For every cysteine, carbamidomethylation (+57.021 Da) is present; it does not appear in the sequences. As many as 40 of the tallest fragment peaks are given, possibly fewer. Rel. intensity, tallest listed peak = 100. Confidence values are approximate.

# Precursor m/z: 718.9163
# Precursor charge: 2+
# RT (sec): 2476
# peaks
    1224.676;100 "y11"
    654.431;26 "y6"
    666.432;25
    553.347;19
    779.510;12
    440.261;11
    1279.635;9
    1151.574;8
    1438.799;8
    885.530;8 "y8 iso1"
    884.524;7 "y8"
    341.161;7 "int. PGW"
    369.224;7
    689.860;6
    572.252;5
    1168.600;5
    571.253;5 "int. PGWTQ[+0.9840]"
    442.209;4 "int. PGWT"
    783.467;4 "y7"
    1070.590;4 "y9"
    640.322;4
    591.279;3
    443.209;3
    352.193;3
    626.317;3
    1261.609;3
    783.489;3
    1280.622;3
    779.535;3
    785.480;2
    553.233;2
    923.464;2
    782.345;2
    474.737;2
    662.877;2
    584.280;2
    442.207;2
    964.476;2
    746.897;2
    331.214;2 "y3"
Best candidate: LVPGWTQ[+0.9840]PIIVGR
Confidence in the match: 0.99
Next best: none in contention
Modified residues: deamidation on Q7 | Formula: C68H109N17O17 | Share of listed intensity explained: 51% | Bonds covered: 6 of 12 | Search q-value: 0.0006 | From protein: Isocitrate dehydrogenase [NADP] (CCNA_02607, A0A0H3C9I5) | Residues: 120-132 | Species: Caulobacter vibrioides

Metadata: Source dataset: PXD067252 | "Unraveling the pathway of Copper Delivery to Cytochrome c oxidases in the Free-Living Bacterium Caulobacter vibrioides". The sample originates from Caulobacter vibrioides NA1000. Recorded for this sample: strain: NA1000; material: whole cells. For digestion, trypsin was used. Analysis was carried out on timsTOF Pro.